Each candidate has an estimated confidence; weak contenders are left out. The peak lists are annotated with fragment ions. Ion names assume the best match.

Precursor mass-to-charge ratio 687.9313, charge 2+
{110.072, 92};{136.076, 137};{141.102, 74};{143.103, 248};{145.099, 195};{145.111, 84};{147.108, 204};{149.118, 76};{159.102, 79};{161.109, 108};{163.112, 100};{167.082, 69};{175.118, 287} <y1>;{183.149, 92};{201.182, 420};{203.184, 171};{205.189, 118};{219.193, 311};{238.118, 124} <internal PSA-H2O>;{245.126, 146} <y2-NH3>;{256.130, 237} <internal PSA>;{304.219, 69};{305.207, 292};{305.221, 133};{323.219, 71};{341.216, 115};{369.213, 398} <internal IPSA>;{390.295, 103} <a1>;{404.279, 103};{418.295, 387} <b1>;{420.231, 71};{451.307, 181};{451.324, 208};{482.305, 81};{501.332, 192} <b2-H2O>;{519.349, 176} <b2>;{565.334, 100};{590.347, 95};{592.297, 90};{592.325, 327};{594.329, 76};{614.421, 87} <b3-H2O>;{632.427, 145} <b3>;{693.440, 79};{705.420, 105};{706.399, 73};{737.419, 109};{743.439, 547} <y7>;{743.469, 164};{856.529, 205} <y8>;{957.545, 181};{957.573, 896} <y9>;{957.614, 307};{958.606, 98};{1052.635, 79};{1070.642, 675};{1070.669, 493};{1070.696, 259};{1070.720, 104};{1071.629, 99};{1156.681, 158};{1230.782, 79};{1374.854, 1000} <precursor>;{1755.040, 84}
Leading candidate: [+304.2054]-ITIPSALISR
Match confidence: good
Next best: none
Precursor mass error: -5.0 ppm; Intensity explained: 39%; Bond coverage: 4 of 9; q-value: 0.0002; Order taken from the database: P4-S9

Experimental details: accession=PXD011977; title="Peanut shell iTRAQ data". The specimen is from Arachis hypogaea. Recorded for this sample: run type: fraction series; material: shell; extract: high-pH reversed-phase peptide fraction; itraq channels: mixed treatment conditions. The protease here was trypsin. Data acquired on TripleTOF 5600.